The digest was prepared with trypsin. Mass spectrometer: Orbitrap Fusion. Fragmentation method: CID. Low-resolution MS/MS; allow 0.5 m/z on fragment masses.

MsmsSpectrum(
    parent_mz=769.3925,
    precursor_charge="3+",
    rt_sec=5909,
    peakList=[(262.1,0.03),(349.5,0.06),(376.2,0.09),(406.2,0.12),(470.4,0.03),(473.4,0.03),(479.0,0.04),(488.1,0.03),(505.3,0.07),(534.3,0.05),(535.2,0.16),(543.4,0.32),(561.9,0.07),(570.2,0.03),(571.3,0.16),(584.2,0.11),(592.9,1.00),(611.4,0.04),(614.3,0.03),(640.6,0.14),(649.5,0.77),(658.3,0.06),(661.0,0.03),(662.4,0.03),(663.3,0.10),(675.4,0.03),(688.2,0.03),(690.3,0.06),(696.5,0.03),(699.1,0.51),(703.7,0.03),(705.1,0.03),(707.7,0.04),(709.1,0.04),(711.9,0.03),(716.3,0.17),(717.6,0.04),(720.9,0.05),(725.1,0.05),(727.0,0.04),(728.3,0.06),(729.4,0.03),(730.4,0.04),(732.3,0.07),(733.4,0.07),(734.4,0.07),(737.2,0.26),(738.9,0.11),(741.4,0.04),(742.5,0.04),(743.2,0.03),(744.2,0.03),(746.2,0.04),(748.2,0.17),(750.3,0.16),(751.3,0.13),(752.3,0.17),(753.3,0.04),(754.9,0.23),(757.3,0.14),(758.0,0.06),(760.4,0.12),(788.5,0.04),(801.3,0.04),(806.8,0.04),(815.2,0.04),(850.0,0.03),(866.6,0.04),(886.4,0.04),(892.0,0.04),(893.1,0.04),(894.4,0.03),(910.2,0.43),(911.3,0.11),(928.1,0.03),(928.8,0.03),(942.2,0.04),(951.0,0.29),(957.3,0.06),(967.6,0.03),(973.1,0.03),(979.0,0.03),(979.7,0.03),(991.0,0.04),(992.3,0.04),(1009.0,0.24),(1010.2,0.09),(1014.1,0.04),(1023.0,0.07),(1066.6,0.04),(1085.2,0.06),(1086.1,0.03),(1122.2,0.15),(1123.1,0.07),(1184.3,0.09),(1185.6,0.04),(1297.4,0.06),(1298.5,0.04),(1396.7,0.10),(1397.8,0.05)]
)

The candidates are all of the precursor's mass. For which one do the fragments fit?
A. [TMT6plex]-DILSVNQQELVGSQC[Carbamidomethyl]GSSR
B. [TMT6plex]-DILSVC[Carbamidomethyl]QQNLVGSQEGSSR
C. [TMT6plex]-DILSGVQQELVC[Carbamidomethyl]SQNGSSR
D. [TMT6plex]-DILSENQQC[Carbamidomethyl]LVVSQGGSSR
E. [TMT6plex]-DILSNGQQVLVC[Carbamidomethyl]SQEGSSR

E, i.e. [TMT6plex]-DILSNGQQVLVC[Carbamidomethyl]SQEGSSR. Matched b and y ions stand at 6 for A, 9 for B, 6 for C, 7 for D and 20 for E.

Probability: 99%
Peak labels: 262.1 y2, 406.2 y4, 535.2 y5, 663.3 y6, 750.3 y7, 910.2 y8, 505.3 y9++, 675.4 y12++, 571.3 b3, 658.3 b4, 592.9 b9++, 649.5 b10++, 1396.7 b11, 699.1 b11++, 886.4 b14++, 951.0 b15++, 1023.0 b17++, 732.3 y7-H2O, 543.4 a3 or b8++, 911.3 y8 13C, 1397.8 b11 13C